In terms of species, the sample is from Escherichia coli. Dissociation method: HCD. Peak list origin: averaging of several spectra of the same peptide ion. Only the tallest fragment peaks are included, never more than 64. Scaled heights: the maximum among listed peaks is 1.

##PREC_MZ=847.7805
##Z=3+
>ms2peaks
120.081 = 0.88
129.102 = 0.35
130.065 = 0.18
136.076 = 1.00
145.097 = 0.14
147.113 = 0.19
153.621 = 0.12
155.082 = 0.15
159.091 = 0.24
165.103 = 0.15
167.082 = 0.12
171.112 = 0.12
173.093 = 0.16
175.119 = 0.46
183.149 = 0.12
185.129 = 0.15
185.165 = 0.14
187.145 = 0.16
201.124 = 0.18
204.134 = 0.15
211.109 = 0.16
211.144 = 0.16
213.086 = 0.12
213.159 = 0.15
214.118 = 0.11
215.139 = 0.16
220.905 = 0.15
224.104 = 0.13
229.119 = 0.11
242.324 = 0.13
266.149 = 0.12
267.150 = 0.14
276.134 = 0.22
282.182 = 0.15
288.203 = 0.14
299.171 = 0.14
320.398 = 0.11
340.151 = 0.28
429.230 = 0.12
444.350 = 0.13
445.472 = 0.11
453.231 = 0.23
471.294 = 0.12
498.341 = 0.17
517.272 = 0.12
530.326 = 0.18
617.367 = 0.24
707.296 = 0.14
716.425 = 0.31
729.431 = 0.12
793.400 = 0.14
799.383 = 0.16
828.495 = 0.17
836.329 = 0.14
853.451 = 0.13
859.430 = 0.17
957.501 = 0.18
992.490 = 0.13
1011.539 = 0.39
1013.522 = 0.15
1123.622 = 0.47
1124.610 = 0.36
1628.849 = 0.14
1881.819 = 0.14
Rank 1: TAIDTQSVVYGPSVIYMVSELIR
Match confidence: 0.90
Other possibilities: none
Mods: none
Intensity explained: 34%
Order taken from the database: T1-A2, I3-V14, I15-M17, E20-L21
Ion assignments: 175.12 is y1; 288.20 is y2; 530.33 is y4; 617.37 is y5; 716.43 is y6; 1123.62 is y9; 173.09 is b2; 1011.54 is y18-H2O++; 155.08 is b2-H2O; 799.38 is b8-NH3; 145.10 is a2; 429.23 is internal-VSEL; 136.08 is imm. Y; 1124.61 is y9 iso1